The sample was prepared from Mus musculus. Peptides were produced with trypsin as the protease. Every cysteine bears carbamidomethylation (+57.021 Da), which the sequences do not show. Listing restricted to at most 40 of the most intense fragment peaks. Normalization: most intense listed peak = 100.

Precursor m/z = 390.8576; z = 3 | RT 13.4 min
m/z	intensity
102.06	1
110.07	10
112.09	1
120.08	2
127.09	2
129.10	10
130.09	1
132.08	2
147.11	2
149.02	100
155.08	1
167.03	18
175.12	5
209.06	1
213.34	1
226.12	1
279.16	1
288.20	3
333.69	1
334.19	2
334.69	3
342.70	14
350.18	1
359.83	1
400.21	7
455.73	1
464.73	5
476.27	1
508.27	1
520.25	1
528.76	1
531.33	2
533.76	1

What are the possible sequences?
NQEDQRPQR
How sure: confident, 99%

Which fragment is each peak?
| m/z | ion |
|---|---|
| 342.70 | y5^2+ |
| 400.21 | y6^2+ |
| 175.12 | y1 |
| 464.73 | y7^2+ |
| 334.19 | y5-NH3^2+ |
| 102.06 | immonium E |
| 455.73 | y7-H2O^2+ |
| 112.09 | immonium R-NH3 |
| 528.76 | y8^2+ |
| 520.25 | y8-NH3^2+ |